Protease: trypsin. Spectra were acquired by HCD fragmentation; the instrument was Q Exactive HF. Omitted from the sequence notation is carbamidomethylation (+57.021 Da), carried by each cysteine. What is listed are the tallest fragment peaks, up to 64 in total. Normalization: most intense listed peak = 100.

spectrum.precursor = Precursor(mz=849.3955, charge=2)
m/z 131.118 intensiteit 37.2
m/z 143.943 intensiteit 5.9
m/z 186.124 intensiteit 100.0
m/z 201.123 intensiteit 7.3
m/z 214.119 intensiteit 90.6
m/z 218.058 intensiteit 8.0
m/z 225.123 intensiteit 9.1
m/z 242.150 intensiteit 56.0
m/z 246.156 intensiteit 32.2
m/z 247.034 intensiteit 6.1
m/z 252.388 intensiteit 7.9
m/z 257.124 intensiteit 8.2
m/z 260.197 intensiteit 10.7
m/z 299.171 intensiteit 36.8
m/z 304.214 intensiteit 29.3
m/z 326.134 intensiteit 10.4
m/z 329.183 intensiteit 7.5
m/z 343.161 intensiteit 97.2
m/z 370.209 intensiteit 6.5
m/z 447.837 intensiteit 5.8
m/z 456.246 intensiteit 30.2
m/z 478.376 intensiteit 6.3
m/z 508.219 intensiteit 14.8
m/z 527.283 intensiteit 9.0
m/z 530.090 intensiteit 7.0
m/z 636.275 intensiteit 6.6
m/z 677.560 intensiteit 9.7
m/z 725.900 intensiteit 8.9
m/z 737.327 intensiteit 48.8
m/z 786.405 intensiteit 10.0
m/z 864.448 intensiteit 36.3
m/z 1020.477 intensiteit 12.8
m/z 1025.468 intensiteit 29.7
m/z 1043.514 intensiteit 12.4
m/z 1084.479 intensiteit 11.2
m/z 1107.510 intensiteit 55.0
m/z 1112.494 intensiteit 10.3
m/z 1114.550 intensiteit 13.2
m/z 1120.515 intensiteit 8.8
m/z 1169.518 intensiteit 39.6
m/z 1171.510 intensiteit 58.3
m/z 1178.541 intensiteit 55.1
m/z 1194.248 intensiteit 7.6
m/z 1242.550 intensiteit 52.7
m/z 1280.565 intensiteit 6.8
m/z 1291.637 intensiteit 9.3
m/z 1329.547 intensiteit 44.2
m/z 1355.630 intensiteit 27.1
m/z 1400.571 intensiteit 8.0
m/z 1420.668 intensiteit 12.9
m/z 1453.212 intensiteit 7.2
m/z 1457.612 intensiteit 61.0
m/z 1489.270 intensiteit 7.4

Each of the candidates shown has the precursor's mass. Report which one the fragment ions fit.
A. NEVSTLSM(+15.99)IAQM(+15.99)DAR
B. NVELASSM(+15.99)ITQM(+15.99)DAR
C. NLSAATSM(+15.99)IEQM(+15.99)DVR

Select B (NVELASSM(+15.99)ITQM(+15.99)DAR).

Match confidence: 0.99
Annotated peaks: 246.156 [y2]; 508.219 [y4]; 636.275 [y5]; 737.327 [y6]; 1084.479 [y9]; 1171.510 [y10]; 1242.550 [y11]; 1355.630 [y12]; 214.119 [b2]; 343.161 [b3]; 456.246 [b4]; 527.283 [b5]; 1020.477 [y9-64]; 1107.510 [y10-64]; 1178.541 [y11-64]; 1291.637 [y12-64]; 1420.668 [y13-64]; 326.134 [b3-17]; 186.124 [a2]